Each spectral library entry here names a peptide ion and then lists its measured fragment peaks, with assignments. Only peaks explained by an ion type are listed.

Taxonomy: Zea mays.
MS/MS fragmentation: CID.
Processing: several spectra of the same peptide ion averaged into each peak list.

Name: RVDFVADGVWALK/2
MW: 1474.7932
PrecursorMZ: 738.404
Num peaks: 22
331.227 10 y3
371.199 22 b3
480.249 16 b9^2+
517.305 27 y4
573.283 40 b10^2+
608.807 11 b11^2+
673.392 43 y6
674.404 14 y6 M+1
688.372 16 b6
729.389 8 prec-H2O^2+
729.882 16 prec-NH3^2+
730.388 20 prec-NH3^2+ M+1
803.395 55 b7
843.391 4 b8-NH3
860.415 35 b8
931.482 32 a9
959.483 100 b9
1145.554 26 b10
1216.598 20 b11
1217.598 26 b11 M+1
1329.691 9 b12
1330.683 12 b12 M+1
Certainty: secure

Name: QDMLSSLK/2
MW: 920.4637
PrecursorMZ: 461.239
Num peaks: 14
260.191 14 y2
347.223 16 y3
358.102 3 b3-NH3
375.128 5 b3
416.248 11 y4-H2O
434.254 100 y4
452.228 42 prec-H2O^2+
470.198 10 b4-H2O
471.182 12 b4-NH3
547.338 81 y5
644.260 13 b6-H2O
678.375 44 y6
757.344 2 b7-H2O
793.402 32 y7
Certainty: secure

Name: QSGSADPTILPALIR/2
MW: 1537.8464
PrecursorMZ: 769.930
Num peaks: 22
343.118 9 b4-NH3
413.171 7 b5-H2O
414.155 10 b5-NH3
431.181 7 b5
497.318 14 y9^2+
528.196 25 b6-H2O
529.182 27 b6-NH3
546.207 41 b6
569.368 65 y5
682.451 59 y6
727.284 9 b8-NH3
760.914 60 prec-H2O^2+
795.534 16 y7
840.365 8 b9-NH3
857.392 11 b9
896.581 12 y8
953.449 7 b10-NH3
970.470 9 b10
993.633 100 y9
1108.658 24 y10
1179.693 8 y11
1323.746 5 y13
Certainty: secure